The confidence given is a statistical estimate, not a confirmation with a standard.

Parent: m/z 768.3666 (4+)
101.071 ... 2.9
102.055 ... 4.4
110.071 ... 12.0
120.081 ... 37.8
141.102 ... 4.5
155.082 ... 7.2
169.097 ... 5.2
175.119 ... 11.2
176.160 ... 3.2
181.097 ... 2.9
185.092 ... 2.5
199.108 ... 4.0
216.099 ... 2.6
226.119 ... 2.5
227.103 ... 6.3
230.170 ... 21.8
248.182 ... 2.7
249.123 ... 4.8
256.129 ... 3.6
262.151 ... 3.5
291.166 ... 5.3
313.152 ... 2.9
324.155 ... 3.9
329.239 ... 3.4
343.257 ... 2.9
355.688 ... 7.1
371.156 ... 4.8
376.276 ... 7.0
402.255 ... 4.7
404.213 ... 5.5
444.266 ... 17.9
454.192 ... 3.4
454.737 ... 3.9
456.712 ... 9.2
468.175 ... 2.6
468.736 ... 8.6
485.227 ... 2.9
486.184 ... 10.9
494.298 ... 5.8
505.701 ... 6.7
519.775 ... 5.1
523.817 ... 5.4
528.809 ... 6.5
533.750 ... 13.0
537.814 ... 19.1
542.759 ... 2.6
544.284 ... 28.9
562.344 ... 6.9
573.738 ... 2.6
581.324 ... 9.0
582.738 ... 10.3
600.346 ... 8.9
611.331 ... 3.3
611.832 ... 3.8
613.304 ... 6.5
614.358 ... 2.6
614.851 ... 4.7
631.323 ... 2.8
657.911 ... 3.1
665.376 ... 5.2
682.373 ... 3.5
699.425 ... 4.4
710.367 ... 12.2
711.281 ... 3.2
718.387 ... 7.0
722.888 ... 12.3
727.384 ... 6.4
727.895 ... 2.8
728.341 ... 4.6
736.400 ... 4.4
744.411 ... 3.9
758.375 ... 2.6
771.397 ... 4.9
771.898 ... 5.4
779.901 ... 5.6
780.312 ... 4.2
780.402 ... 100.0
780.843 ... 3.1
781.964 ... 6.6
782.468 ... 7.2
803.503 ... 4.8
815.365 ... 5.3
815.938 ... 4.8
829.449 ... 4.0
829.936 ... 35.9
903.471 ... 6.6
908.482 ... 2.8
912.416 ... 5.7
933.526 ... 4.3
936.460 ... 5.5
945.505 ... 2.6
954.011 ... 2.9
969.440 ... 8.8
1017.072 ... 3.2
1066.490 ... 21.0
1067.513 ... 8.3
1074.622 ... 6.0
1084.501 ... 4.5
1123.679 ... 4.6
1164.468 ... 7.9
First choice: (+229.16)-SK(+229.16)EPSSPGTDDVFTPGPSDS(+79.97)PGSQR
Match probability: 0.98
Modifications: a TMT 6/10/11-plex tag on the N-terminus, a TMT 6/10/11-plex tag on K2 and phosphorylation on S20 | Formula: C121[13C]8H203N32[15N]2O50P | Calculated monoisotopic mass: 3069.4334 Da | Mass error: +1.3 ppm | Explained intensity: 63% | Organism: Rattus norvegicus | Observed mass: 3069.437 Da | Residues the ladder does not order: S1-E3, P4-S5, P7-G8, P15-G16, P17-D19, P21-Q24
Assigned peaks: 175.119 (y1+) | 544.284 (y5+) | 711.281 (y6+) | 505.701 (y9++) | 1164.468 (y11+) | 582.738 (y11++) | 803.503 (b3+) | 402.255 (b3++) | 494.298 (b5++) | 1074.622 (b6+) | 537.814 (b6++) | 614.851 (b8++) | 665.376 (b9++) | 722.888 (b10++) | 780.402 (b11++) | 829.936 (b12++) | 903.471 (b13++) | 613.304 (y6-H3PO4+) | 815.365 (y8-H3PO4+) | 912.416 (y9-H3PO4+) | 456.712 (y9-H3PO4++) | 969.440 (y10-H3PO4+) | 485.227 (y10-H3PO4++) | 1066.490 (y11-H3PO4+) | 533.750 (y11-H3PO4++) | 573.738 (y11-H2O++) | 528.809 (b6-H2O++) | 771.397 (b11-H2O++) | 155.082 (int. PG) | 181.097 (int. TP-H2O) | 185.092 (int. PS) | 199.108 (int. TP) | 216.099 (int. SQ) | 227.103 (int. EP) | 249.123 (int. FT) | 256.129 (int. PGT) | 371.156 (int. PGTD) | 454.192 (int. PGPSD) | 486.184 (int. PGTDD) | 101.071 (immonium Q) | 102.055 (immonium E) | 120.081 (immonium F) | 230.170 (intact tag) | 771.898 (b11-H2O++ 13C)

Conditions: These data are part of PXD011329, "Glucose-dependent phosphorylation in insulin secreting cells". The origin of the sample is Rattus norvegicus. Sample details: strain: INS-1E; material: cell lysate; medium: Krebs-Ringer bicarbonate HEPES buffer; extract: TiO2 phosphopeptide-enriched; multiplexed conditions: high glucose 16.7 mM and low glucose 2.5 mM at 5, 30 and 60 min. The peptides result from digestion with trypsin. What were the spectra measured on? LTQ Orbitrap Elite.